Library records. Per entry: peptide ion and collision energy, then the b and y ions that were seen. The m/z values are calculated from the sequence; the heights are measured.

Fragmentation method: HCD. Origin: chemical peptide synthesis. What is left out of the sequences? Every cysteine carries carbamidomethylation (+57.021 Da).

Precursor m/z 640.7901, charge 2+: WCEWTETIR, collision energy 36
[175.12,34.0] = y1
[288.20,9.0] = y2
[347.12,19.0] = b2
[389.25,33.0] = y3
[476.16,11.0] = b3
[518.29,33.0] = y4
[619.34,83.0] = y5
[805.42,81.0] = y6
[934.46,100.0] = y7
[1094.49,69.0] = y8

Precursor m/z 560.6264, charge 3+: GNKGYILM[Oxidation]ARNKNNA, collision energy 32
[172.07,12.0] = b2
[204.10,11.0] = y2
[300.17,5.0] = b3
[318.14,6.0] = y3
[357.19,12.0] = b4
[394.21,2.0] = y7^2
[446.24,2.0] = y4
[467.73,4.0] = y8^2
[520.25,12.0] = b5
[524.27,35.0] = y9^2
[560.28,22.0] = y5
[560.80,10.0] = b10^2
[580.81,26.0] = y10^2
[617.82,6.0] = b11^2
[633.34,17.0] = b6
[662.35,24.0] = y11^2
[681.87,10.0] = b12^2
[690.86,100.0] = y12^2
[716.38,7.0] = y6
[738.89,5.0] = b13^2
[754.90,23.0] = y13^2
[787.42,10.0] = y7
[934.45,7.0] = y8
[1047.54,9.0] = y9
[1160.62,3.0] = y10

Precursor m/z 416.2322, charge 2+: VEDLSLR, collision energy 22
[175.12,2.0] = y1
[229.12,37.0] = b2
[288.20,2.0] = y2
[344.15,9.0] = b3
[375.24,12.0] = y3
[488.32,13.0] = y4
[603.35,100.0] = y5
[732.39,37.0] = y6

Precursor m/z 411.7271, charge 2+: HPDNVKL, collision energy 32
[132.10,23.0] = y1
[235.12,100.0] = b2
[260.20,47.0] = y2
[343.20,12.0] = y6^2
[346.18,8.0] = b6^2
[350.15,12.0] = b3
[359.27,4.0] = y3
[464.19,87.0] = b4
[473.31,8.0] = y4
[563.26,64.0] = b5
[588.34,8.0] = y5
[685.39,45.0] = y6
[691.35,8.0] = b6

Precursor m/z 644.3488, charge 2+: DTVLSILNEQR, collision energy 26
[175.12,4.0] = y1
[217.08,13.0] = b2
[303.18,8.0] = y2
[316.15,46.0] = b3
[429.23,20.0] = b4
[430.24,3.0] = y7^2
[432.22,7.0] = y3
[486.78,8.0] = y8^2
[516.27,11.0] = b5
[536.31,6.0] = y9^2
[546.26,39.0] = y4
[629.35,5.0] = b6
[659.35,59.0] = y5
[742.43,3.0] = b7
[772.43,32.0] = y6
[859.46,100.0] = y7
[972.55,49.0] = y8
[1071.62,5.0] = y9

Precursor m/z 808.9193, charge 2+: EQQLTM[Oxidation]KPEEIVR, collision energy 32
[175.12,17.0] = y1
[258.11,19.0] = b2
[274.19,5.0] = y2
[386.17,29.0] = b3
[387.27,9.0] = y3
[499.25,7.0] = b4
[509.27,3.0] = y8^2
[516.31,9.0] = y4
[559.80,4.0] = y9^2
[600.30,4.0] = b5
[616.34,6.0] = y10^2
[645.36,3.0] = y5
[680.37,12.0] = y11^2
[742.41,100.0] = y6
[744.40,6.0] = y12^2
[870.50,36.0] = y7
[1017.54,15.0] = y8
[1118.59,27.0] = y9
[1231.67,17.0] = y10
[1359.73,7.0] = y11